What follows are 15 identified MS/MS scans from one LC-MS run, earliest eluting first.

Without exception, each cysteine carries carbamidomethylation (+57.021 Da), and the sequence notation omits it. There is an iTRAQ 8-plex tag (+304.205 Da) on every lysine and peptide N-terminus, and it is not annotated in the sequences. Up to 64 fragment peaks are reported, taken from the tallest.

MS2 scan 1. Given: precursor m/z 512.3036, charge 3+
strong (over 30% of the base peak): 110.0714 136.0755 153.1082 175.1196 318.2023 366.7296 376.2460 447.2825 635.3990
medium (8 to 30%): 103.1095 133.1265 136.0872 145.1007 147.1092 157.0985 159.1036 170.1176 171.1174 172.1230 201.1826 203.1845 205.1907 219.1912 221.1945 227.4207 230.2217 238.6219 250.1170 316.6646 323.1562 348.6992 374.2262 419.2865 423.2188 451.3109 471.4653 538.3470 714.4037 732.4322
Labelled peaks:
ion	m/z
y1	451.3109
y2	538.3470
y3	635.3990
y3^2+	318.2023
y4^2+	366.7296
b1	376.2460
b2	447.2825
b5-H2O	714.4037
a2	419.2865
Peptide: AAPTSAPPSK
Confidence: 0.99
Competing matches: none in contention

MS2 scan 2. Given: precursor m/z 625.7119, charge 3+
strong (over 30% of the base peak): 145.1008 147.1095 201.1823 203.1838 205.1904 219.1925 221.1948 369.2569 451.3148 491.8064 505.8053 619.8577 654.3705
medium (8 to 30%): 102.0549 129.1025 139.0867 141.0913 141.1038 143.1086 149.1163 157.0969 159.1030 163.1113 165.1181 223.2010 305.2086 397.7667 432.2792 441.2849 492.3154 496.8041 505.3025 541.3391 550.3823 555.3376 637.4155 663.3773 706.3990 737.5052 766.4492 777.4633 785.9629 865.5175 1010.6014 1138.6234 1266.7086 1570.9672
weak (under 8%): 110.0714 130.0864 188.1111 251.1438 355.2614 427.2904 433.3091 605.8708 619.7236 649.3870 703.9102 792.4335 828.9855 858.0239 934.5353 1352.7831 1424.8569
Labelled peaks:
ion	m/z
y1	451.3148
y2	550.3823
y3	637.4155
y4	766.4492
y5	865.5175
y8	1138.6234
b1	737.5052
b1^2+	369.2569
b2^2+	397.7667
b3^2+	441.2849
b4	1010.6014
b4^2+	505.8053
b5^2+	555.3376
b6^2+	619.8577
b7^2+	663.3773
b3-H2O^2+	432.2792
b4-H2O^2+	496.8041
b7-H2O^2+	654.3705
b8-H2O^2+	703.9102
imm E	102.0549
tag ion	305.2086
Peptide: KGSEVESVK
Confidence: 0.99
Competing matches: none in contention

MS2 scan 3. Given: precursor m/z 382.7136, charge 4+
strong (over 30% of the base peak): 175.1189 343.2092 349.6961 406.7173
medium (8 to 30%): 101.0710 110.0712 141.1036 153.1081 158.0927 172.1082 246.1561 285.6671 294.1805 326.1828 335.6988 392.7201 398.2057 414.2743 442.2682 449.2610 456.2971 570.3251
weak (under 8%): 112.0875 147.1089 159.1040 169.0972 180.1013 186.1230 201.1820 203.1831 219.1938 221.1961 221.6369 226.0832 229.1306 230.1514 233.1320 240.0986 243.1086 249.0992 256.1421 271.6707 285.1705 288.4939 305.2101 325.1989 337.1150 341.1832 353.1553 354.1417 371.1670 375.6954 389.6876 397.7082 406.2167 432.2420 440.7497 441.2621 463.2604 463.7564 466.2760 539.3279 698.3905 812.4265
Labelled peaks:
ion	m/z
y1	175.1189
y2	246.1561
y3	343.2092
y3^2+	172.1082
y4	456.2971
b1	442.2682
b1^2+	221.6369
b2	570.3251
b2^2+	285.6671
b3	698.3905
b3^2+	349.6961
b4	812.4265
b4^2+	406.7173
b5^2+	463.2604
y1-NH3	158.0927
y2-NH3	229.1306
y3-H2O	325.1989
y3-NH3	326.1828
y5-CH4SO	539.3279
b3-NH3^2+	341.1832
b4-H2O^2+	397.7082
b4-NH3^2+	398.2057
a1	414.2743
int(PA)	169.0972
int(QN)	243.1086
int(QQN)	371.1670
imm Q	101.0710
imm H	110.0712
imm R-NH3	112.0875
tag ion	305.2101
Peptide: HQQNIM(ox)IPAR
Confidence: 0.99
Competing matches: none in contention

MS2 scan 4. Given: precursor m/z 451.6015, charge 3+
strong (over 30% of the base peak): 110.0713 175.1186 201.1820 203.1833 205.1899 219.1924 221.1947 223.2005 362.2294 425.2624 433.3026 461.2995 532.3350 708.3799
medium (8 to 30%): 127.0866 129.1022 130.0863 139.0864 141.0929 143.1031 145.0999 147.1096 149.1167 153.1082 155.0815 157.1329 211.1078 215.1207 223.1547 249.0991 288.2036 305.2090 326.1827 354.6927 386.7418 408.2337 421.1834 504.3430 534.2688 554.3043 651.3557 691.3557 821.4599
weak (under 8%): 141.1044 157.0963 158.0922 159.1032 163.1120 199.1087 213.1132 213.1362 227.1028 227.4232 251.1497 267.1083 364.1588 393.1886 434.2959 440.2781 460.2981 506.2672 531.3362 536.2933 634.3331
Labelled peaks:
ion	m/z
y1	175.1186
y2	288.2036
y3	425.2624
y3^2+	213.1362
y4	554.3043
y5	651.3557
y5^2+	326.1827
y6	708.3799
y6^2+	354.6927
y7	821.4599
b1	362.2294
b2	461.2995
b3	532.3350
y1-NH3	158.0922
y3-NH3	408.2337
y4-H2O	536.2933
y5-NH3	634.3331
y6-NH3	691.3557
a2	433.3026
a3	504.3430
int(GP-CO)	127.0866
int(GP)	155.0815
int(PE-CO)	199.1087
int(HI-CO)	223.1547
int(PE)	227.1028
int(EH-H2O)	249.0991
int(HI)	251.1497
int(EH)	267.1083
int(PEH)	364.1588
int(GPEH)	421.1834
imm H	110.0713
Peptide: GVALGPEHIR
Confidence: 0.99
Competing matches: none in contention

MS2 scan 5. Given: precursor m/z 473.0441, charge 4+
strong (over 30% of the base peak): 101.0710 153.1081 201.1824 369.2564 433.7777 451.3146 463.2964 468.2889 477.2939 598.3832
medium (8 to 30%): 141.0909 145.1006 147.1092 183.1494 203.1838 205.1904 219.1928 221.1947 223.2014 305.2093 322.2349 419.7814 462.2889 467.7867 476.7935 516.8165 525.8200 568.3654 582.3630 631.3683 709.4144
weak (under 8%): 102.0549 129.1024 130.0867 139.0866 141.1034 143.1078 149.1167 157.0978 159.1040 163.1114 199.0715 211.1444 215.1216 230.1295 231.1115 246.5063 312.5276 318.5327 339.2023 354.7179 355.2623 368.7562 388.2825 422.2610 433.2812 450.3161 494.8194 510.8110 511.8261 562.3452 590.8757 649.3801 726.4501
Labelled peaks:
ion	m/z
y1	451.3146
y2	598.3832
b1^2+	369.2564
b2^2+	433.7777
b3^2+	477.2939
b4^2+	525.8200
b5^2+	582.3630
y3-NH3	709.4144
b3-H2O^2+	468.2889
b4-H2O^2+	516.8165
int(PL-CO)	183.1494
int(PL)	211.1444
int(PLQ)	339.2023
imm Q	101.0710
imm E	102.0549
tag ion	305.2093
Peptide: KESPLQFK
Confidence: 0.99
Competing matches: none in contention

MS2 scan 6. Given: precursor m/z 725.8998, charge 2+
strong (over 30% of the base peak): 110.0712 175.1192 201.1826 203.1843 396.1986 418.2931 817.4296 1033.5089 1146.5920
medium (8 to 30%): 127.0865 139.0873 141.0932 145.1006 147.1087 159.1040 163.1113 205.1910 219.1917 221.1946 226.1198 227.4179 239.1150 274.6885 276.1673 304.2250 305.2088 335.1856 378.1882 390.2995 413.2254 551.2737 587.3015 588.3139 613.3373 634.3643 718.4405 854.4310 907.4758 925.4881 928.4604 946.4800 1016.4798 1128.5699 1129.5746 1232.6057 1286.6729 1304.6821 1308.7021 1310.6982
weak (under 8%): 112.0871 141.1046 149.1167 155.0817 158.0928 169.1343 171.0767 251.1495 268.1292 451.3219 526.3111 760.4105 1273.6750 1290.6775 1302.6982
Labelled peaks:
ion	m/z
y1	175.1192
y2	276.1673
y3	413.2254
y4	526.3111
y5	613.3373
y6	760.4105
y7	817.4296
y8	946.4800
y9	1033.5089
b1	418.2931
b3	634.3643
b6	925.4881
b8^2+	588.3139
y1-NH3	158.0928
y3-NH3	396.1986
y8-H2O	928.4604
y9-NH3	1016.4798
b6-H2O	907.4758
a1	390.2995
int(HT)	239.1150
int(IH)	251.1495
imm H	110.0712
imm R-NH3	112.0871
Peptide: LSEGFSIHTR
Confidence: 0.99
Competing matches: none in contention

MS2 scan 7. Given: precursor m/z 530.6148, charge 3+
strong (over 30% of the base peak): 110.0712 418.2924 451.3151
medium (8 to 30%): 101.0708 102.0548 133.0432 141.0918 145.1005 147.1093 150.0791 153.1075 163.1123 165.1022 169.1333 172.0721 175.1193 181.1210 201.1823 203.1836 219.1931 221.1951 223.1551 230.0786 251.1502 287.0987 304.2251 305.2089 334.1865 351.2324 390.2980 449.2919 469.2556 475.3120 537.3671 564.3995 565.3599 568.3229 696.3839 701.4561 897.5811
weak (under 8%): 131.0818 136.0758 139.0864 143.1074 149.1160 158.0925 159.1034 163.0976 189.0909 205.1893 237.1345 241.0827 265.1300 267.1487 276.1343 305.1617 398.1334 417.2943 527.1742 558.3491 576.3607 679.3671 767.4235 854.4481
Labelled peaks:
ion	m/z
y1	175.1193
y3	469.2556
y4	568.3229
y5	696.3839
y6	767.4235
y7	854.4481
b1	418.2924
b2	475.3120
b3	576.3607
y1-NH3	158.0925
y2-NH3	305.1617
y5-NH3	679.3671
b3-H2O	558.3491
a1	390.2980
imm Q	101.0708
imm C(cam)	133.0432
Peptide: LGTCSAQVFFR
Confidence: 0.99
Competing matches: none in contention

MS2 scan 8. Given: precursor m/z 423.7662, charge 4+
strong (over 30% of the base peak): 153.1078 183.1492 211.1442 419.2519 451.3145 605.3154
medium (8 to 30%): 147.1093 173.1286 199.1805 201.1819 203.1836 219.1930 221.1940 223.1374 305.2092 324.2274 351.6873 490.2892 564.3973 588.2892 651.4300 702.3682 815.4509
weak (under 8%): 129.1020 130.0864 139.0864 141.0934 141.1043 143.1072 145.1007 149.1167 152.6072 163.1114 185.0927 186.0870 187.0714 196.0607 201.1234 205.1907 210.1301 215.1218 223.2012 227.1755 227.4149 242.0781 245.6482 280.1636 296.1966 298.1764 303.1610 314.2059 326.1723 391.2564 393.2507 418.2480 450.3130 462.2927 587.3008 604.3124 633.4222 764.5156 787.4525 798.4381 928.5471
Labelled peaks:
ion	m/z
y1	451.3145
y2	564.3973
y3	651.4300
y4	764.5156
b1	419.2519
b2	490.2892
b3	605.3154
b4	702.3682
b5	815.4509
y3-H2O	633.4222
b3-H2O	587.3008
b3-NH3	588.2892
a1	391.2564
a2	462.2927
a5	787.4525
int(IS-CO)	173.1286
int(PL-CO)	183.1492
int(AD)	187.0714
int(LL-CO)	199.1805
int(IS)	201.1234
int(PL)	211.1442
int(LL)	227.1755
int(LIS-H2O)	296.1966
int(LIS)	314.2059
int(PLL)	324.2274
tag ion	305.2092
Peptide: NADPLLISLK
Confidence: 0.99
Competing matches: none in contention

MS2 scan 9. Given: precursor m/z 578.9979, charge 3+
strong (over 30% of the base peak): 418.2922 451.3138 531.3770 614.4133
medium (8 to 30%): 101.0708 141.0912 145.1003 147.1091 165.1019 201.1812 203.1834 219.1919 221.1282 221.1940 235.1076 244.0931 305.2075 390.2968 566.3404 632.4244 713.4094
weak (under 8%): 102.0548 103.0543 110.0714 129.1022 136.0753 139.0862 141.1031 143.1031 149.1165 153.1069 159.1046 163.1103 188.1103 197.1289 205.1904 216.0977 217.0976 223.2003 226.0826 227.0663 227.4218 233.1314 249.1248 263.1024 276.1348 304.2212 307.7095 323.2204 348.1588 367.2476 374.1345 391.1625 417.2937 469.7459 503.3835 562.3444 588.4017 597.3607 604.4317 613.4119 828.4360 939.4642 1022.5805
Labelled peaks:
ion	m/z
y1	451.3138
y2	566.3404
y3	713.4094
y4	828.4360
b1	418.2922
b2	531.3770
b3	632.4244
b6	1022.5805
y5-NH3	939.4642
y5-H2O^2+	469.7459
b3-H2O	614.4133
a1	390.2968
a2	503.3835
a3	604.4317
int(QD-CO)	216.0977
int(DF-CO)	235.1076
int(QD)	244.0931
int(DF)	263.1024
int(FQ)	276.1348
imm Q	101.0708
Peptide: IITFQDFDK
Confidence: 0.99
Competing matches: none in contention

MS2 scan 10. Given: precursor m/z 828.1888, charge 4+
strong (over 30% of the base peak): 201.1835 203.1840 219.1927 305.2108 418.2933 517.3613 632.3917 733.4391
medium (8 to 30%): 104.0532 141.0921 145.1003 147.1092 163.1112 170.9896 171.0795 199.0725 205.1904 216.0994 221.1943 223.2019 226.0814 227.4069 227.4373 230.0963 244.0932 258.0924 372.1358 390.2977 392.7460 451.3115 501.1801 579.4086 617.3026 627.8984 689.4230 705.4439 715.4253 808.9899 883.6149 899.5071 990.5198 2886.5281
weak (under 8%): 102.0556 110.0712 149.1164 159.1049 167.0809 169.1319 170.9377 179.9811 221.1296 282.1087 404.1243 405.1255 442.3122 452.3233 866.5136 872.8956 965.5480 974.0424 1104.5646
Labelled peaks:
ion	m/z
y1	451.3115
y2	883.6149
y2^2+	442.3122
y5^2+	627.8984
b1	418.2933
b2	517.3613
b3	632.3917
b4	733.4391
b6	990.5198
b7	1104.5646
b4-H2O	715.4253
a1	390.2977
a4	705.4439
int(PCN)	372.1358
int(CNE)	404.1243
imm E	102.0556
imm M	104.0532
tag ion	305.2108
Peptide: IVDTPCNEMNTDTFLEEIKK
Confidence: 0.90
Competing matches: none in contention

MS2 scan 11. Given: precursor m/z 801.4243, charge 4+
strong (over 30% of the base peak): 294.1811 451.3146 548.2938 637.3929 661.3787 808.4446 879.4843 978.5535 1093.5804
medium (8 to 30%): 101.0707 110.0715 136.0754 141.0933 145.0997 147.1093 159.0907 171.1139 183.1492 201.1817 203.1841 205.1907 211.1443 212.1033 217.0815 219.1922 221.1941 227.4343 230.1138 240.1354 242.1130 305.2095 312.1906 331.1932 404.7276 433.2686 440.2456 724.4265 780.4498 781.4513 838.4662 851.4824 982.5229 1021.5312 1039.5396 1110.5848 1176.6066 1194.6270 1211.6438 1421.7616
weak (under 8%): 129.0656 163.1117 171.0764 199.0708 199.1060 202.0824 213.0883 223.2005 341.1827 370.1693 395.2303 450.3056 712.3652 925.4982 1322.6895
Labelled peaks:
ion	m/z
y1	451.3146
y2	637.3929
y3	724.4265
y4	781.4513
y5	838.4662
y6	925.4982
y7	982.5229
y8	1039.5396
y9	1110.5848
y10	1211.6438
y12	1421.7616
b1	433.2686
b2	548.2938
b3	661.3787
b4	808.4446
b5	879.4843
b6	978.5535
b7	1093.5804
b8	1194.6270
b9	1322.6895
y8-H2O	1021.5312
b8-H2O	1176.6066
a4	780.4498
int(AG)	129.0656
int(AV)	171.1139
int(PL-CO)	183.1492
int(DT-H2O)	199.0708
int(TP)	199.1060
int(GGS)	202.0824
int(PL)	211.1443
int(TQ-H2O)	212.1033
int(DT)	217.0815
int(TQ)	230.1138
int(TPL-H2O)	294.1811
int(TPL)	312.1906
int(PLTAG)	440.2456
imm Q	101.0707
imm W	159.0907
tag ion	305.2095
Peptide: QDLFAVDTQTGTVTPLTAGGSGGSWK
Confidence: 0.99
Competing matches: none in contention

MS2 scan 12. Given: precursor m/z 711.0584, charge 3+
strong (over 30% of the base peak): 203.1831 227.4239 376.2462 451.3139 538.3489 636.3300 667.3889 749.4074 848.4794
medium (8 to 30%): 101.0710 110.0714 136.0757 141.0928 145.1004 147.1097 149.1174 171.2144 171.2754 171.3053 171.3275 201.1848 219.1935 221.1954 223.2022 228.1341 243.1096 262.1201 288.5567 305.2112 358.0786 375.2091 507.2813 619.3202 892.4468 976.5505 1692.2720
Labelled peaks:
ion	m/z
y1	451.3139
y2	538.3489
y3	667.3889
b1	376.2462
b2	507.2813
b3	636.3300
b4	749.4074
b5	848.4794
b6	976.5505
int(VQ)	228.1341
imm Q	101.0710
tag ion	305.2112
Peptide: AMELVQNFNLESK
Confidence: 0.99
Competing matches: none in contention

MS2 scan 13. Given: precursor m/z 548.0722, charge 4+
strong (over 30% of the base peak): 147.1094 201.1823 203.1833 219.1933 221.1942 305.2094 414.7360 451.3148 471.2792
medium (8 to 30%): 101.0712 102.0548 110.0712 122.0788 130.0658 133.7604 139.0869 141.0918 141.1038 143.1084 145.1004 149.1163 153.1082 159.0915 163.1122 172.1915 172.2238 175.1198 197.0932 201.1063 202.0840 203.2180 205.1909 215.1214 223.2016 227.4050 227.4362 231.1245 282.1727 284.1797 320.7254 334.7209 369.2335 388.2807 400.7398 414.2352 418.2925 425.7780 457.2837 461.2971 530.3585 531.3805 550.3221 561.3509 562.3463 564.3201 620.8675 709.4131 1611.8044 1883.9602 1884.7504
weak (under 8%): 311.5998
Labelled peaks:
ion	m/z
y1	451.3148
b1	418.2925
b2	531.3805
b3^2+	334.7209
b4^2+	414.7360
b5^2+	471.2792
b6^2+	564.3201
b7^2+	620.8675
y2-NH3	562.3463
imm Q	101.0712
imm E	102.0548
imm H	110.0712
imm W	159.0915
tag ion	305.2094
Peptide: ILHCLWLAGEIQK
Confidence: 0.99
Competing matches: none in contention

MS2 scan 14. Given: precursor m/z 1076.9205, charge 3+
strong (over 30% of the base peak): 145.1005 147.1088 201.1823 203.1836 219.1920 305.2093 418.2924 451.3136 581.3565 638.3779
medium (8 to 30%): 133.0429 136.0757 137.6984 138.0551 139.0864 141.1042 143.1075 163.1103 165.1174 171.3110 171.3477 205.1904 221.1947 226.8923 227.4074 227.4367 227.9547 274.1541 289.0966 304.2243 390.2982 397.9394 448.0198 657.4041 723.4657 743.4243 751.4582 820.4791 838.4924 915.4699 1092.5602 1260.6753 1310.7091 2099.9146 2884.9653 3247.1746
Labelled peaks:
ion	m/z
y1	451.3136
y3	743.4243
y5	915.4699
b1	418.2924
b2	581.3565
b3	638.3779
b4	751.4582
b5	838.4924
b9	1310.7091
b5-H2O	820.4791
a1	390.2982
a4	723.4657
imm C(cam)	133.0429
imm Y	136.0757
tag ion	305.2093
Peptide: LYGISLCQAILDETKGDYEK
Confidence: 0.90
Competing matches: none in contention

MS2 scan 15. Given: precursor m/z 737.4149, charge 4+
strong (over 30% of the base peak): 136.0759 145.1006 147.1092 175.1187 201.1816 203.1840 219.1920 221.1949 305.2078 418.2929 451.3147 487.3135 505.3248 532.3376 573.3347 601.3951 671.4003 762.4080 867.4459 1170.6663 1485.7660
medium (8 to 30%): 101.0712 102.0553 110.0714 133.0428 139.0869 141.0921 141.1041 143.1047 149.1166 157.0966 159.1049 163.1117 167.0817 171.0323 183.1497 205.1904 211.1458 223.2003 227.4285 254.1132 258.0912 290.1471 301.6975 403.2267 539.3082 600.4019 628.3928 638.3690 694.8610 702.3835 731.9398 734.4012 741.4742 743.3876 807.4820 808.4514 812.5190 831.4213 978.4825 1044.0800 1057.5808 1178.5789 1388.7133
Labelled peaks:
ion	m/z
y1	175.1187
y2	290.1471
y3	403.2267
y5	573.3347
y6	702.3835
y7	831.4213
y8	978.4825
y10	1178.5789
y12	1388.7133
y12^2+	694.8610
y13	1485.7660
y13^2+	743.3876
b1	418.2929
b2	505.3248
b4	762.4080
b2-H2O	487.3135
int(PAK)	601.3951
imm E	102.0553
imm C(cam)	133.0428
Peptide: LSPCVPAKPPLAEFEEGLLDR
Confidence: 0.90
Competing matches: none in contention

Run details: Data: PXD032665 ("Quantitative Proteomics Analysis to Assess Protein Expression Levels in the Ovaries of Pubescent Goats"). The sample was obtained from Capra hircus. Sample details: strain: Anhui white goat; material: ovary; itraq mix: prepubertal and pubertal ovaries. Digested with trypsin. The instrument used was Q Exactive HF.